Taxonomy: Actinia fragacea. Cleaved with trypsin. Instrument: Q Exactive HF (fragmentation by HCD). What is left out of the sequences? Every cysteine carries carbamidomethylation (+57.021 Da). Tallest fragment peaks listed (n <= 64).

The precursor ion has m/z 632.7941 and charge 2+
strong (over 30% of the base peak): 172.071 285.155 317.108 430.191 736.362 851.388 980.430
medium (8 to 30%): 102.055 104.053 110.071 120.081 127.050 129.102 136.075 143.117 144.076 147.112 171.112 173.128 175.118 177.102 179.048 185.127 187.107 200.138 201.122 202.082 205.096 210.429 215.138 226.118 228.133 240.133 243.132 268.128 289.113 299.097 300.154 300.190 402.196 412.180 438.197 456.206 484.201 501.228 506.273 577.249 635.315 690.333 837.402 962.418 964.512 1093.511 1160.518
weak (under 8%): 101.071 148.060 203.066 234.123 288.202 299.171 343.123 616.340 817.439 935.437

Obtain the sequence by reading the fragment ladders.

Neutral mass 1263.574 Da (precursor m/z 632.7941, 2+).

From the C-terminus, the y series, with water plus one proton (19.018) as its origin:
y1 175.118: +156.100 = R
y2 288.202: +113.084 = L/I
y4 506.273: +218.071 = a gap that fits A + M(+15.99), or M + S (order open)
y5 635.315: +129.042 = E
y6 736.362: +101.047 = T
y7 851.388: +115.026 = D
y8 980.430: +129.042 = E
y9 1093.511: +113.081 = L/I
Remaining mass between the last y ion and MH+: 171.07 = a gap that fits G + N (order open)

Beginning at a proton (1.007), read the b ions from the N-terminus:
b2 172.071: +171.064 = a gap that fits G + N (order open)
b3 285.155: +113.084 = L/I

The steps fix [gap 171.064]LEDTE[gap 218.071]LR, where a mass stands for residues that they leave open. Mass does not tell L from I, so L stands for either.

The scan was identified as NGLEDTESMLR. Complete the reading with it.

171.064 = NG (calculated 171.064)
218.071 = SM (calculated 218.073)
The peptide's calculated mass is 1263.577 Da.

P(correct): 0.99
Explained peaks:
980.430  y8
851.388  y7
172.071  b2
285.155  b3
736.362  y6
175.118  y1
506.273  y4
962.418  y8-H2O
635.315  y5
268.128  b3-NH3
102.055  imm E
104.053  imm M
1093.511  y9
300.154  internal-GLE
144.076  a2
288.202  y2